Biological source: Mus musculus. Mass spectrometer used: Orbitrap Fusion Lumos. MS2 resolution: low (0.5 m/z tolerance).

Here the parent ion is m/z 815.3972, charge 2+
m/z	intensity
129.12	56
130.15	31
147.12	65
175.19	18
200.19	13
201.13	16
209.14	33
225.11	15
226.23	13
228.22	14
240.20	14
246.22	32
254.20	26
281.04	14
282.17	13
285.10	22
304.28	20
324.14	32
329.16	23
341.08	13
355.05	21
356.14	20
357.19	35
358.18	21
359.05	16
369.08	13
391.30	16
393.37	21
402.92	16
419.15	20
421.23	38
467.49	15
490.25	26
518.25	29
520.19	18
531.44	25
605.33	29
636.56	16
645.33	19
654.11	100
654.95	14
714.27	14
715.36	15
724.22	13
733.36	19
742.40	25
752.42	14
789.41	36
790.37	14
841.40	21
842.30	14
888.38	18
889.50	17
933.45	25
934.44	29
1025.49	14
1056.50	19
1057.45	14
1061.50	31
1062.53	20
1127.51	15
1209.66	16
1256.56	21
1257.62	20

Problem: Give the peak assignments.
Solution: 147.12 (y(1) +K) | 246.22 (y(2) +V) | 789.41 (y(7)) | 888.38 (y(8) +V) | 1025.49 (y(9) +H) | 1209.66 (y(11) +PS) | 654.11 (y(12)(2+) +P) | 209.14 (b(2) +(-17.03)-QP) | 324.14 (b(3) +D) | 421.23 (b(4) +P) | 518.25 (b(5) +P) | 605.33 (b(6) +S) | 841.40 (b(8) +HV) | 1056.50 (b(10) +SQ) | 1127.51 (b(11) +A) | 1256.56 (b(12) +E) | 129.12 (y(1)-18) | 228.22 (y(2)-18) | 490.25 (a(5)) | 742.40 (b(7) or b(14)(2+)) | 790.37 (y(7) M+1) | 842.30 (b(8) M+1) | 1057.45 (b(10) M+1) | 1257.62 (b(12) M+1)

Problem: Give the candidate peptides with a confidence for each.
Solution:
* (-17.03)-QPDPPSHVSQAEQVK (almost certain)

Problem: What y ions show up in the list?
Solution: y1, y2, y7, y8, y9, y11 and y12.

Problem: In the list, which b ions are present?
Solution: b2, b3, b4, b5, b6, b8, b10, b11 and b12.

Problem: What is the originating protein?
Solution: Calpastatin (Cast, P51125), residues 382 to 396.